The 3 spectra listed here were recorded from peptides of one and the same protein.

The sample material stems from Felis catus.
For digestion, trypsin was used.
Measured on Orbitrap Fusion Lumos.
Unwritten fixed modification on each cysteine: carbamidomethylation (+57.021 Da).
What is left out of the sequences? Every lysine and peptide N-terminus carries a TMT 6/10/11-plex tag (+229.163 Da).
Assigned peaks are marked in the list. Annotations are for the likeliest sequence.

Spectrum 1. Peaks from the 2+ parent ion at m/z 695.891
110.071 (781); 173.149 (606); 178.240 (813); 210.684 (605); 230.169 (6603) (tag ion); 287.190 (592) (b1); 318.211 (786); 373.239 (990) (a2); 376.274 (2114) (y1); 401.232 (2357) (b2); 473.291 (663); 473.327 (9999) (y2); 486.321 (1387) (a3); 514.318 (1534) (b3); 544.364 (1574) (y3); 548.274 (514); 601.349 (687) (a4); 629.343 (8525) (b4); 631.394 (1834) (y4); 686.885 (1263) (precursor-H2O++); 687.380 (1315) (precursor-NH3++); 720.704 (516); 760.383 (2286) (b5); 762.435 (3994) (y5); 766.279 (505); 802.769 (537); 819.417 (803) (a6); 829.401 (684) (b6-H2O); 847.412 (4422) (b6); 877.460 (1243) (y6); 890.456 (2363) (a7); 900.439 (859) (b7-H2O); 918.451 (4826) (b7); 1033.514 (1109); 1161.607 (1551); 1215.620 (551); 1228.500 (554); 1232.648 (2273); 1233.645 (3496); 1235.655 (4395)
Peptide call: GNLDMSAPK [0.99]

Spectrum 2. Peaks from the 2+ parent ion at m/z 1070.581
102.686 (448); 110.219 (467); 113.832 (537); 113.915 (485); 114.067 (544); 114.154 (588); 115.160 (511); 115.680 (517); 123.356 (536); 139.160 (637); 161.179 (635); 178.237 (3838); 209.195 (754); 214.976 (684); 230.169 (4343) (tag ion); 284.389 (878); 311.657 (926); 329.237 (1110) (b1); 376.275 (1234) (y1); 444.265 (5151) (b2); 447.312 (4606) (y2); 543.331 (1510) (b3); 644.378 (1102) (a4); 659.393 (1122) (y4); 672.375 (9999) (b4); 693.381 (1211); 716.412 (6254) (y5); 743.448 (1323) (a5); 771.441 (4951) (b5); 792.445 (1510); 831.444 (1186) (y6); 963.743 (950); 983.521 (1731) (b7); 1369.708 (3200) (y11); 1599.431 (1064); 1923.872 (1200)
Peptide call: VDVEVPDVNIDGPDAK [0.99]

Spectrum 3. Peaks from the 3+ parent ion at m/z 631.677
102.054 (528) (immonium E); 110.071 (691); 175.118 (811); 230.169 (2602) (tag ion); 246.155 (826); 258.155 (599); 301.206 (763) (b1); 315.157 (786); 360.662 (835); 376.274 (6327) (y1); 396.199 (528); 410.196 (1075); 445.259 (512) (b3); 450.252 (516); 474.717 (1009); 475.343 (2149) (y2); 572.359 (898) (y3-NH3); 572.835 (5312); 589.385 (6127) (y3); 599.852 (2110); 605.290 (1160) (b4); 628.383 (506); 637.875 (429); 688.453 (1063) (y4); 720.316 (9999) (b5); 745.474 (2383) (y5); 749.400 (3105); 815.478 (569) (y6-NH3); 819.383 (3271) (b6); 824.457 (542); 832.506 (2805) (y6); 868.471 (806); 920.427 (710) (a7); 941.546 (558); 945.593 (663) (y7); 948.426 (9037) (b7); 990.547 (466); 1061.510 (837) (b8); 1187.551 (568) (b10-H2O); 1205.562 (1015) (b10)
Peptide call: ASGCDVELSGVNVK [0.99]

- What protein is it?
  AHNAK nucleoprotein (AHNAK, A0ABI8ARF9).